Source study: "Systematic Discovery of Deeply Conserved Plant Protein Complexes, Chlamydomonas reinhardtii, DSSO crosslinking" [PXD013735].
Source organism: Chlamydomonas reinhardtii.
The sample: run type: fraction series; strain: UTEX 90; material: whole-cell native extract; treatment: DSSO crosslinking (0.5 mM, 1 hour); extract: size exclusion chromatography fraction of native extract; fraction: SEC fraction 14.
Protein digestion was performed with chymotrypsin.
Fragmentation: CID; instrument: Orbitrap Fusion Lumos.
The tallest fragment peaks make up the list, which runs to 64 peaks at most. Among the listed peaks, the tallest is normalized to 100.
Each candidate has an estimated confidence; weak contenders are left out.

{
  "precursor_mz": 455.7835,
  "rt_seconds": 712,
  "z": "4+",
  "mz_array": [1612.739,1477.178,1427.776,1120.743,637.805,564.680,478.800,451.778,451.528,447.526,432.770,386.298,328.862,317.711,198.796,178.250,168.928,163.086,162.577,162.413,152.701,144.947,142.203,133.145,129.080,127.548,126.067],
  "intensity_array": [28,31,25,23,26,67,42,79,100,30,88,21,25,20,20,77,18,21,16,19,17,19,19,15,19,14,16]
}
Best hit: QPKAPKITQIKIERGL (prob. 0.30); alternatively anything else (prob. 0.70)
Neutral mass: 1819.105 Da
What each peak is:
ion	m/z
b8++	432.770
parent-NH3++++	451.528
parent-NH3++++ M+1	451.778
y8++	478.800
y15+++	564.680